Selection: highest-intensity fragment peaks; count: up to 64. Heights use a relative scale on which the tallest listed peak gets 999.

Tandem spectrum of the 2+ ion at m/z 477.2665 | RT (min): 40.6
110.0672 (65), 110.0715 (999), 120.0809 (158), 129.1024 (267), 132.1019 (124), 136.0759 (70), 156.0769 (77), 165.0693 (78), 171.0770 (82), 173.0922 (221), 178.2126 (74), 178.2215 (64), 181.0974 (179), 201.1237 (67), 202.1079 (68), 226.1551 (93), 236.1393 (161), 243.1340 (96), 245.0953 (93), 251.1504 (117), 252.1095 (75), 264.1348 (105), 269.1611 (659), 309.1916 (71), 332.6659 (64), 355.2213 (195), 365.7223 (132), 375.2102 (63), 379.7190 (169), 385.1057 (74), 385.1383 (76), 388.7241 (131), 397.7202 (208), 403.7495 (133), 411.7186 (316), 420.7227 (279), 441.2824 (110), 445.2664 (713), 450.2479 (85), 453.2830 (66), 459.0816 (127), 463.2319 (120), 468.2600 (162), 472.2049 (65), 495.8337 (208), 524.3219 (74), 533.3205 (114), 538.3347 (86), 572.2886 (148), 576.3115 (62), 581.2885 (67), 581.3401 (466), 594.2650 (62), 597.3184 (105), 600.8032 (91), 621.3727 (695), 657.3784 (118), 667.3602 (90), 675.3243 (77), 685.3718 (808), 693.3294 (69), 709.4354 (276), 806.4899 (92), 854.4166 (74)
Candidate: M(ox)PKGAALHL (very high)
Molecular formula: C42H72N12O11S | Monoisotopic mass: 952.5164 Da | Precursor mass error: +2.1 ppm | Share of listed intensity explained: 61% | From protein: Adenosine deaminase 2 (ADA2, Q9NZK5) | Observed mass: 952.518 Da | Residues the ladder does not order: none
Ions assigned:
110.0672 65 unknown
110.0715 999 immonium H
120.0809 158 unknown
129.1024 267 unknown
132.1019 124 y1
136.0759 70 unknown
156.0769 77 unknown
165.0693 78 unknown
171.0770 82 unknown
173.0922 221 unknown
178.2126 74 unknown
178.2215 64 unknown
181.0974 179 b2-CH4SO
201.1237 67 unknown
202.1079 68 unknown
226.1551 93 internal-PK
236.1393 161 unknown
243.1340 96 unknown
245.0953 93 b2
251.1504 117 y2-H2O
252.1095 75 unknown
264.1348 105 unknown
269.1611 659 y2
309.1916 71 b3-CH4SO
332.6659 64 unknown
355.2213 195 y7^2
365.7223 132 unknown
375.2102 63 unknown
379.7190 169 unknown
385.1057 74 unknown
385.1383 76 unknown
388.7241 131 unknown
397.7202 208 unknown
403.7495 133 y8^2
411.7186 316 b8^2
420.7227 279 unknown
441.2824 110 unknown
445.2664 713 p-CH4SO^2
450.2479 85 unknown
453.2830 66 y4
459.0816 127 unknown
463.2319 120 unknown
468.2600 162 p-H2O^2
472.2049 65 unknown
495.8337 208 unknown
524.3219 74 y5
533.3205 114 unknown
538.3347 86 internal-PKGAAL
572.2886 148 b6
576.3115 62 unknown
581.2885 67 unknown
581.3401 466 y6
594.2650 62 unknown
597.3184 105 unknown
600.8032 91 unknown
621.3727 695 b7-CH4SO
657.3784 118 a7
667.3602 90 b7-H2O
675.3243 77 unknown
685.3718 808 b7
693.3294 69 unknown
709.4354 276 y7
806.4899 92 y8
854.4166 74 unknown

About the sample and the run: Sample species: Homo sapiens. No digest: the peptides were measured without adding a protease. Mass spectrometer: Orbitrap Fusion Lumos. Fragmentation method: HCD.